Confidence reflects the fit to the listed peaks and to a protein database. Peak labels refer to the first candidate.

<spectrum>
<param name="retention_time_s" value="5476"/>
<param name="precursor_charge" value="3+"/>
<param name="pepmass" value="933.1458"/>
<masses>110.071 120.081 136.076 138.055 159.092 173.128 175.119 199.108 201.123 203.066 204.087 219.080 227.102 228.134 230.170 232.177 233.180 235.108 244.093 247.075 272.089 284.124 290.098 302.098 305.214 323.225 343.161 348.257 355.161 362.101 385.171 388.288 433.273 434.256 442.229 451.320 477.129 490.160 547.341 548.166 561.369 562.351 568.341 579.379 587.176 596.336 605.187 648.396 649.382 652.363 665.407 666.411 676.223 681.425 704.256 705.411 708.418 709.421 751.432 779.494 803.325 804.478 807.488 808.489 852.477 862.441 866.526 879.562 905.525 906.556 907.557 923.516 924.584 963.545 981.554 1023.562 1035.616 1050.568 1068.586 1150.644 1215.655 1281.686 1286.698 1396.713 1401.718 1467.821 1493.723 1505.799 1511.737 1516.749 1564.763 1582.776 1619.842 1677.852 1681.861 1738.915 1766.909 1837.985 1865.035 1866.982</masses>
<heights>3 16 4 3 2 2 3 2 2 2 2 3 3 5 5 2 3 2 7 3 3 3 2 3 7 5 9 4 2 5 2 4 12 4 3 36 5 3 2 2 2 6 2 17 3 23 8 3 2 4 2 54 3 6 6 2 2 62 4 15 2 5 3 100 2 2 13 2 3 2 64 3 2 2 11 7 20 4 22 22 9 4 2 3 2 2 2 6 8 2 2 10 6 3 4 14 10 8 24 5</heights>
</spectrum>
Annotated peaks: 120.081 immonium F; 136.076 immonium Y; 173.128 internal-SL-CO; 201.123 internal-SL; 203.066 internal-SD; 219.080 internal-DM-CO; 228.134 internal-VQ; 235.108 internal-FS; 244.093 internal-QD; 247.075 internal-DM; 272.089 internal-SDS-H2O; 290.098 internal-SDS; 302.098 internal-DDA; 305.214 cleaved tag; 343.161 internal-VQD; 362.101 internal-DMD; 433.273 b1+; 442.229 internal-VVQD; 451.320 y1+; 477.129 internal-DMDD; 490.160 internal-QDMD; 561.369 y2-H2O+; 562.351 y2-NH3+; 568.341 a2+; 579.379 y2+; 596.336 b2+; 648.396 y3-H2O+; 649.382 y3-NH3+; 666.411 y3+; 681.425 a3+; 709.421 b3+; 779.494 y4+; 808.489 b4+; 866.526 y5+; 879.562 a5+; 907.557 b5+; 963.545 y6-H2O+; 981.554 y6+; 1035.616 b6+; 1050.568 y7-H2O+; 1068.586 y7+; 1150.644 b7+; 1215.655 y8+; 1281.686 b8+; 1286.698 y9+; 1396.713 b9+; 1401.718 y10+; 1493.723 b10-H2O+; 1511.737 b10+; 1516.749 y11+; 1564.763 b11-H2O+; 1582.776 b11+
Peptide candidates:
  (tmtpro)-QYIVVQDMDDAFSDSLSQK(tmtpro) (0.99)
Molecular formula: C110[13C]14H195N25[15N]4O41S; Theoretical neutral mass: 2796.4137 Da; Matched intensity: 76%; Cleavages seen: 18 of 18; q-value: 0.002; Taxon: Rattus norvegicus; Observed mass: 2796.416 Da

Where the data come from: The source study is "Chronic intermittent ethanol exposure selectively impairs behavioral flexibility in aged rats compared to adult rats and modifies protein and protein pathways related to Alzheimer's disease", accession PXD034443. Sample source (organism): Rattus norvegicus. Experimental condition: material: hippocampus; time: aged (70 weeks old at start); tmt mix: ethanol gavage and water gavage rats; fraction: 22. Peptides were produced with trypsin as the protease. These spectra were measured on Q Exactive HF.